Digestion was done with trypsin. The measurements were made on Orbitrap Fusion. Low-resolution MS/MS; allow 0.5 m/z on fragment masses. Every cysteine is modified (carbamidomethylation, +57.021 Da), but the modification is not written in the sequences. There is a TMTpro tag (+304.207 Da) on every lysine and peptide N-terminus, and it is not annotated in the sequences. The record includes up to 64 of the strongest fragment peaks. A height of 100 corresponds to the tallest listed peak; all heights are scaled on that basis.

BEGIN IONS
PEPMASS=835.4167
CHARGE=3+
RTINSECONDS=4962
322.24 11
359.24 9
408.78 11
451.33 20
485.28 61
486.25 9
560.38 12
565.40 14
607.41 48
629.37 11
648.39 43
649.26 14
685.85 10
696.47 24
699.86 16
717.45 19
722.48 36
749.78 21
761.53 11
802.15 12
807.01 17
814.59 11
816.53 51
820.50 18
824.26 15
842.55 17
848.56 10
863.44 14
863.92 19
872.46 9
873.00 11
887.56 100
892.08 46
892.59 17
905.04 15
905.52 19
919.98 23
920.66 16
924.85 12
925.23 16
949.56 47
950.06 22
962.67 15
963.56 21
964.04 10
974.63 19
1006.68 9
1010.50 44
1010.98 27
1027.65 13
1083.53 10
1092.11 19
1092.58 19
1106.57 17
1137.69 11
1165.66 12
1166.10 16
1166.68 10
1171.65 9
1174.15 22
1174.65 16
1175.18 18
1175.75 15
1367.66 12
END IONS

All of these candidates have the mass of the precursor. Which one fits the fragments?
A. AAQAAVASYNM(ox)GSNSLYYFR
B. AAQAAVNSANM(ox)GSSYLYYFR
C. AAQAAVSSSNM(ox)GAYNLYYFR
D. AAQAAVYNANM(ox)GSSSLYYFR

AAQAAVASYNM(ox)GSNSLYYFR (A). b and y ions matched to peaks: 13 for A, 7 for B, 7 for C and 7 for D.

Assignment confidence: confident, 99%
Fragment assignments: 322.24 (y2), 485.28 (y3), 648.39 (y4), 761.53 (y5), 848.56 (y6), 1106.57 (y9), 1367.66 (y11), 717.45 (b5), 816.53 (b6), 887.56 (b7), 974.63 (b8), 1137.69 (b9), 699.86 (b11²⁺), 872.46 (b15²⁺), 1010.50 (b17²⁺), 1092.11 (b18²⁺), 1165.66 (b19²⁺), 629.37 (b4-NH3), 863.44 (b15-H2O²⁺), 919.98 (b16-H2O²⁺), 486.25 (y3 M+1), 649.26 (y4 M+1)